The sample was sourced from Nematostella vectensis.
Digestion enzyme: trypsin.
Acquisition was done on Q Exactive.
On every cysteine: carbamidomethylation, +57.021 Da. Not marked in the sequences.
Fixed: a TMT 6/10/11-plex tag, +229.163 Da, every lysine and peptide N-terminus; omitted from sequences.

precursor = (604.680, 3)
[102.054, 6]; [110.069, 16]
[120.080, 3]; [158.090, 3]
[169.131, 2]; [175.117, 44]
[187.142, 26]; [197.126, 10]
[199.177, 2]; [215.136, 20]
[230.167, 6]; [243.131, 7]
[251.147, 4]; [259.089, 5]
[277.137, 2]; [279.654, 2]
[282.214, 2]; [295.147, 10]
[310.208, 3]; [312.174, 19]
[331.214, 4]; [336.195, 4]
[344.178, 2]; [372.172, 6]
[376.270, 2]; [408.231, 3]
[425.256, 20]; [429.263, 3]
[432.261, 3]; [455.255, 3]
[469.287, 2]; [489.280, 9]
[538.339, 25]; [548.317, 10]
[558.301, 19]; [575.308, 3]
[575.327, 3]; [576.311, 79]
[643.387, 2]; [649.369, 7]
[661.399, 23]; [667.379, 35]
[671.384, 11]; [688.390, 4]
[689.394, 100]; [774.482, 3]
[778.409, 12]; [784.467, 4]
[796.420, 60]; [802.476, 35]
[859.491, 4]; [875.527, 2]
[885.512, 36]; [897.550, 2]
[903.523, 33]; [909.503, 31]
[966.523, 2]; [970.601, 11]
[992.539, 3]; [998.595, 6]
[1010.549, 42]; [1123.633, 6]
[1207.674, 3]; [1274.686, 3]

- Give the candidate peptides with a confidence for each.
  TTGSLLTLEELLHR [0.99]

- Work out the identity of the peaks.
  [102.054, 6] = imm E; [110.069, 16] = imm H
[120.080, 3] = ?; [158.090, 3] = y1-NH3
[169.131, 2] = ?; [175.117, 44] = y1
[187.142, 26] = int LT-CO; [197.126, 10] = int LT-H2O
[199.177, 2] = ?; [215.136, 20] = int LT
[230.167, 6] = tag ion; [243.131, 7] = int LE
[251.147, 4] = int LH; [259.089, 5] = int EE
[277.137, 2] = ?; [279.654, 2] = ?
[282.214, 2] = ?; [295.147, 10] = y2-NH3
[310.208, 3] = ?; [312.174, 19] = y2
[331.214, 4] = b1; [336.195, 4] = ?
[344.178, 2] = int TLE; [372.172, 6] = int LEE
[376.270, 2] = ?; [408.231, 3] = y3-NH3
[425.256, 20] = y3; [429.263, 3] = ?
[432.261, 3] = b2; [455.255, 3] = y7++
[469.287, 2] = ?; [489.280, 9] = b3
[538.339, 25] = y4; [548.317, 10] = a4
[558.301, 19] = b4-H2O; [575.308, 3] = ?
[575.327, 3] = ?; [576.311, 79] = b4
[643.387, 2] = ?; [649.369, 7] = y5-H2O
[661.399, 23] = a5; [667.379, 35] = y5
[671.384, 11] = b5-H2O; [688.390, 4] = ?
[689.394, 100] = b5; [774.482, 3] = a6
[778.409, 12] = y6-H2O; [784.467, 4] = b6-H2O
[796.420, 60] = y6; [802.476, 35] = b6
[859.491, 4] = ?; [875.527, 2] = a7
[885.512, 36] = b7-H2O; [897.550, 2] = ?
[903.523, 33] = b7; [909.503, 31] = y7
[966.523, 2] = ?; [970.601, 11] = ?
[992.539, 3] = y8-H2O; [998.595, 6] = b8-H2O
[1010.549, 42] = y8; [1123.633, 6] = y9
[1207.674, 3] = ?; [1274.686, 3] = b10